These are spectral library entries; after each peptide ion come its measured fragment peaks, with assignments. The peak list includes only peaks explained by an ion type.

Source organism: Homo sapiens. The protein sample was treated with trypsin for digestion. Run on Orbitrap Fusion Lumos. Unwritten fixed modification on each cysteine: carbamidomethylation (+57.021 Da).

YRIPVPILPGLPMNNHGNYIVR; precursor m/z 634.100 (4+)
175.118	14	y1
268.166	19	int. LPG
274.184	5	y2
363.719	29	b6^2
420.263	5	b7^2
433.257	6	b3
527.938	19	y14^3
601.382	11	b11-H2O^2
609.301	10	y10^2
629.377	54	b5
649.310	20	y11-NH3^2
657.823	100	y11^2
714.367	9	y12^2
721.399	22	y6
742.872	11	y13^2
782.887	12	y14-NH3^2
791.404	76	y14^2
811.517	25	a7
839.513	59	b7
847.945	5	y15^2
858.459	14	y7
924.604	20	a8
952.593	29	b8
972.507	10	y8
1086.544	10	y9
1314.637	16	y11
Estimated probability: 99%

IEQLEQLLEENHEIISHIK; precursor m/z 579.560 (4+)
215.139	20	a2
243.134	46	b2
260.197	23	y2
353.180	22	b3-H2O
371.193	100	b3
484.281	61	b4
597.375	25	y5
601.804	27	y10-NH3^2
613.317	31	b5
665.843	43	y11-H2O^2
674.843	59	y11^2
710.452	27	y6
731.389	78	y12^2
741.379	38	b6
787.930	35	y13^2
839.493	27	y7
843.444	19	y14-NH3^2
Estimated probability: 99%